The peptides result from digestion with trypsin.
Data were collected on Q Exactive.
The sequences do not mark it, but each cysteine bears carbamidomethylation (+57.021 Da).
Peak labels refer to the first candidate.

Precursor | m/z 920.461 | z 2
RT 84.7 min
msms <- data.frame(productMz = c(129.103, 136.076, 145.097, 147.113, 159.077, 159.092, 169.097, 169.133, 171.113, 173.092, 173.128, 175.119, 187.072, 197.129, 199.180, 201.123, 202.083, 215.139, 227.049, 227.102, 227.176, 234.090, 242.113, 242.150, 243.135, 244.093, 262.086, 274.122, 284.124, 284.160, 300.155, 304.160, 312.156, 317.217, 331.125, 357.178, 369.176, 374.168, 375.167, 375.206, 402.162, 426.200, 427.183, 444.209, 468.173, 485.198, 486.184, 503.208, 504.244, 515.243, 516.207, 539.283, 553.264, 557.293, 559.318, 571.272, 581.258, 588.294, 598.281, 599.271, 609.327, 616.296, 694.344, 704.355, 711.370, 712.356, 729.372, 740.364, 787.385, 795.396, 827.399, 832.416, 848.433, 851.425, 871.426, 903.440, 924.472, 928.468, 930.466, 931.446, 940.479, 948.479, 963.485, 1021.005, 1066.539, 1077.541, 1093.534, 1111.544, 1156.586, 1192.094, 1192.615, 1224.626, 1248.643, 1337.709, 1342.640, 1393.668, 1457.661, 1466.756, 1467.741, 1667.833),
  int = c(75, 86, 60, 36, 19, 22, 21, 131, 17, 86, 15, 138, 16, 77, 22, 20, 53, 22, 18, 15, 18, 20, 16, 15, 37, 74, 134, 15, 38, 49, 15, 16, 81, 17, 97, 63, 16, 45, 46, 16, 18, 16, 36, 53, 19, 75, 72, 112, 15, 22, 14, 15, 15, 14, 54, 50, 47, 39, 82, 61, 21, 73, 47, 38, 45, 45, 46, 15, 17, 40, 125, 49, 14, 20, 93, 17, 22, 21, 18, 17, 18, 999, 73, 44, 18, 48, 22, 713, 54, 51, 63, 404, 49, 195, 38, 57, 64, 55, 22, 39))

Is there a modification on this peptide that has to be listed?
No, none to report.

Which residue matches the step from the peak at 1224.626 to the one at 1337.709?
A difference of 113.083 is observed; it matches leucine or isoleucine (L/I), residue mass 113.084.

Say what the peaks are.
175.119 y1 +R, 304.160 y2 +E, 375.206 y3 +A, 504.244 y4 +E, 704.355 y6 +SL, 851.425 y7 +F, 948.479 y8 +P, 1111.544 y9 +Y, 1224.626 y10 +L, 1337.709 y11 +L, 1466.756 y12 +E, 1667.833 y14 +SN, 173.092 b2 +TA, 374.168 b4 +SN, 503.208 b5 +E, 616.296 b6 +L, 729.372 b7 +L, 930.466 y8-H2O, 931.446 y8-NH3, 1093.534 y9-H2O, 242.113 b3-H2O, 485.198 b5-H2O, 486.184 b5-NH3, 598.281 b6-H2O, 599.271 b6-NH3, 711.370 b7-H2O, 712.356 b7-NH3, 145.097 a2, 159.077 internal AS, 173.128 internal SL-CO, 199.180 internal LL-CO, 201.123 internal SL, 202.083 internal SN, 215.139 internal EL-CO, 227.176 internal LL, 243.135 internal EL, 244.093 internal NE, 331.125 internal SNE, 357.178 internal NEL, 402.162 internal ASNE, 444.209 internal SNEL, 136.076 imm. Y

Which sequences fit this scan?
TASNELLYPFSLEAER - 99%
Likely also present: GEPVDGM[+15.9949]DVLAMYEAVK, charge 2, m/z 920.43; its peaks: 147.113 y1, 187.072 b2, 284.124 b3, 317.217 y3, 609.327 y5, 740.364 y6, 1342.640 y12, 1457.661 y13